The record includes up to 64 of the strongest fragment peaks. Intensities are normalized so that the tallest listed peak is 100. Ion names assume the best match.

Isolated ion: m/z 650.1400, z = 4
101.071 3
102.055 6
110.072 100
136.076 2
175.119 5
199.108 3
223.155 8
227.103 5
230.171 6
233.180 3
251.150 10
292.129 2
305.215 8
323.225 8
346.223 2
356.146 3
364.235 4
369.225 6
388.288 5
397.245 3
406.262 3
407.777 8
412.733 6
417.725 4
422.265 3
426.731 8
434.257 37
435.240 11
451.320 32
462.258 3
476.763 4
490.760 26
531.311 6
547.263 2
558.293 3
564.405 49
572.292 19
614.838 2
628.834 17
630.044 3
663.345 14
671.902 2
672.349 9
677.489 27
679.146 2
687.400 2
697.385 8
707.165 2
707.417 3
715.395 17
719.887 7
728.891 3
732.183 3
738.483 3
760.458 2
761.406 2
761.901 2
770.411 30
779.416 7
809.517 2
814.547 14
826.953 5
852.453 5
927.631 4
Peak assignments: 451.320 (y1 +K(tmtpro)) | 564.405 (y2 +L) | 677.489 (y3 +L) | 814.547 (y4 +H) | 407.777 (y4^2+) | 927.631 (y5 +L) | 809.517 (y11^2+) | 434.257 (b1 +(tmtpro)-E) | 531.311 (b2 +P) | 715.395 (b4 +PS) | 852.453 (b5 +H) | 426.731 (b5^2+) | 490.760 (b6^2+ +Q) | 572.292 (b7^2+ +Y) | 628.834 (b8^2+ +L) | 672.349 (b9^2+ +S) | 728.891 (b10^2+ +L) | 779.416 (b11^2+ +T) | 697.385 (b4-H2O) | 417.725 (b5-H2O^2+) | 663.345 (b9-H2O^2+) | 719.887 (b10-H2O^2+) | 770.411 (b11-H2O^2+) | 826.953 (b12-H2O^2+) | 406.262 (a1) | 687.400 (a4) | 223.155 (LH-CO internal) | 251.150 (LH internal) | 292.129 (QY internal) | 364.235 (LLH internal) | 547.263 (PPSHQ internal) | 101.071 (Imm-Q) | 102.055 (Imm-E) | 110.072 (Imm-H) | 136.076 (Imm-Y) | 305.215 (tag ion)
Putative peptide: (tmtpro)-EPPSHQYLSLTLLHLLK(tmtpro)
P(correct): 99%
Other possibilities: none close
Formula: C109[13C]14H199N25[15N]4O31 | Calculated mass: 2596.5238 Da | Species: Homo sapiens | Observed mass: 2596.531 Da

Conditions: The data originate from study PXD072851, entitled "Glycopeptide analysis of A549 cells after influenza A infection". Sample details: organism: Homo sapiens; influenza A virus; strain: A549; material: cells; fraction: F13. The digest was prepared with trypsin. Peptides were fragmented with HCD.